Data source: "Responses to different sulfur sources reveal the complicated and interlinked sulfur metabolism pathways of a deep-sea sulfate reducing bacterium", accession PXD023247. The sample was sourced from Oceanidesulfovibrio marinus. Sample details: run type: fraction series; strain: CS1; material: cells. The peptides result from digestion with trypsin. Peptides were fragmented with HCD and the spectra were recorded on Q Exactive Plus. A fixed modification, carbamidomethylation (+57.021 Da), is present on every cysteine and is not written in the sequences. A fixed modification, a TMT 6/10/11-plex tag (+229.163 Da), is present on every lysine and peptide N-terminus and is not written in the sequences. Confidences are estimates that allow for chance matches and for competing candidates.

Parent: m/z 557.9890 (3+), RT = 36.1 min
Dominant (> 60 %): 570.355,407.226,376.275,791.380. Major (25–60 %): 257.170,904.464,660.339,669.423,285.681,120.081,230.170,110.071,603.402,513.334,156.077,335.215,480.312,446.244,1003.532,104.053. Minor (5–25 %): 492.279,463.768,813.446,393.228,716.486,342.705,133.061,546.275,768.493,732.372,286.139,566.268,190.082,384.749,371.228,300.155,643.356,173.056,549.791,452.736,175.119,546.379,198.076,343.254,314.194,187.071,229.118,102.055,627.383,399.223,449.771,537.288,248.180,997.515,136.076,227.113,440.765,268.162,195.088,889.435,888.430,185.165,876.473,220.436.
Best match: TN[Deamidated]VDMIVVGHK - 95%
Elemental formula: C68[13C]8H128N16[15N]2O21S | Calculated monoisotopic mass: 1670.9431 Da | Precursor mass error: +1.2 ppm | Matched intensity: 52% | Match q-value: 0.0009 | Neutral mass: 1670.945 Da
Marked peaks: immonium M at 104.05, immonium H at 110.07, int. GH at 195.09, intact tag at 230.17, y2++ at 257.17, y3++ at 285.68, y4++ at 335.22, y1 at 376.28, y5++ at 384.75, b2 at 446.24, y2 at 513.33, y3 at 570.36, b4 at 660.34, y4 at 669.42, y5 at 768.49, b5 at 791.38, a6 at 876.47, b6 at 904.46, b7 at 1003.53